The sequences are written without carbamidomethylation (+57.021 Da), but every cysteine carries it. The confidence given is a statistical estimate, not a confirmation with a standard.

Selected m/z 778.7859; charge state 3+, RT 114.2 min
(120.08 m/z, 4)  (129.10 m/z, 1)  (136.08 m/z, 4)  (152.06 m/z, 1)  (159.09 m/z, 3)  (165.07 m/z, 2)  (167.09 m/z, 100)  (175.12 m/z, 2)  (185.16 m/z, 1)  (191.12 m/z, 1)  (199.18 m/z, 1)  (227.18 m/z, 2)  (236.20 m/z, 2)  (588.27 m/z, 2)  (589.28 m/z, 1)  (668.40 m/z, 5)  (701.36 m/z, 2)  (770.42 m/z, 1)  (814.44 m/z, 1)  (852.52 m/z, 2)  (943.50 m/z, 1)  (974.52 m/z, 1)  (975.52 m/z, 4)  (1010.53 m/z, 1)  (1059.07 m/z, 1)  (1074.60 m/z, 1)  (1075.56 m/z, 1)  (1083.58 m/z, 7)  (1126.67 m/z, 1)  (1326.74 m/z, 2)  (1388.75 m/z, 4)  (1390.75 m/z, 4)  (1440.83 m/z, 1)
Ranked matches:
  ILVAGGIAGIFNWAVAIPPDVLK (confidence 60%)
  anything else (confidence 40%)
Ion assignments: 668.40 = y6 | 120.08 = Imm-F | 159.09 = Imm-W | 852.52 = y8 | 227.18 = b2 | 199.18 = a2 | 1126.67 = b12 | 129.10 = y1-18

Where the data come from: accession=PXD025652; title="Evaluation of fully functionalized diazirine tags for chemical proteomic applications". The sample under study is from Homo sapiens. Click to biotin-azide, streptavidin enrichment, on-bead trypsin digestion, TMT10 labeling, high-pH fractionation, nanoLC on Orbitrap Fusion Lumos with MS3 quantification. Proteins were proteolysed with trypsin. Fragmentation by HCD; spectra measured on Orbitrap Fusion Lumos.